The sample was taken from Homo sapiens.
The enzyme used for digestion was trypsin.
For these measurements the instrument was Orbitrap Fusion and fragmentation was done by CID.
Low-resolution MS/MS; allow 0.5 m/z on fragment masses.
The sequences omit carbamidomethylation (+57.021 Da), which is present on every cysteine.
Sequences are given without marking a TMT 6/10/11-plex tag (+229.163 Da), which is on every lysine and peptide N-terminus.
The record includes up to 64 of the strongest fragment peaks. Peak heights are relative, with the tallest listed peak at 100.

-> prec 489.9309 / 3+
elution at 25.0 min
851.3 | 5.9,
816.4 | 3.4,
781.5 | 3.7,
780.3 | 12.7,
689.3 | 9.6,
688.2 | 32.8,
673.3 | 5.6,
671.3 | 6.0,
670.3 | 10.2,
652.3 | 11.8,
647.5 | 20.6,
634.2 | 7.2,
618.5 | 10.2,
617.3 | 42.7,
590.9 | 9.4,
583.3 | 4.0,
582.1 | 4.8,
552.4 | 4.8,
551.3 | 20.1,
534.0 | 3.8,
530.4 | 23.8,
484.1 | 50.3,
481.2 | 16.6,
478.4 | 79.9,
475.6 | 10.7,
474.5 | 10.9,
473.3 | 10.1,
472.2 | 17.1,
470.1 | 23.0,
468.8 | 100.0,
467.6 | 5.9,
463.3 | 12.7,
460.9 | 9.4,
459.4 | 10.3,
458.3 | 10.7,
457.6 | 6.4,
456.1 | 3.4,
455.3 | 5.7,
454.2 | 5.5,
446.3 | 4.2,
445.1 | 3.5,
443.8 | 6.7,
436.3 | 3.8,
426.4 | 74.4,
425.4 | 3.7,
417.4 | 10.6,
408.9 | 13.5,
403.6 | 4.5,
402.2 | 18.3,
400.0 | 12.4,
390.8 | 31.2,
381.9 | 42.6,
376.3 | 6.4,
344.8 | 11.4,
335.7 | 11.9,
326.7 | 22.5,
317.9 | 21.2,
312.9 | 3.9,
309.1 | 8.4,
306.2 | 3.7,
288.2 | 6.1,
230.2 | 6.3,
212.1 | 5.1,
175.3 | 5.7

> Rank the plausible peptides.
TGYTQASQNIR, near certain, 99%

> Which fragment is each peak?
426.4 is b6++, 484.1 is p-H2O+++, 617.3 is y5+, 381.9 is b5-H2O++, 688.2 is y6+, 390.8 is b5++, 647.5 is b10++, 551.3 is b3+, 402.2 is y3+, 408.9 is y7++, 780.3 is b5+, 335.7 is y6-H2O++, 652.3 is b4+, 344.8 is y6++, 618.5 is y5+ 13C, 670.3 is y6-H2O+, 689.3 is y6+ 13C, 460.9 is b7-H2O++, 590.9 is b9++, 309.1 is y5++, 634.2 is b4-H2O+, 288.2 is y2+, 552.4 is b3+ 13C, 781.5 is b5+ 13C, 816.4 is y7+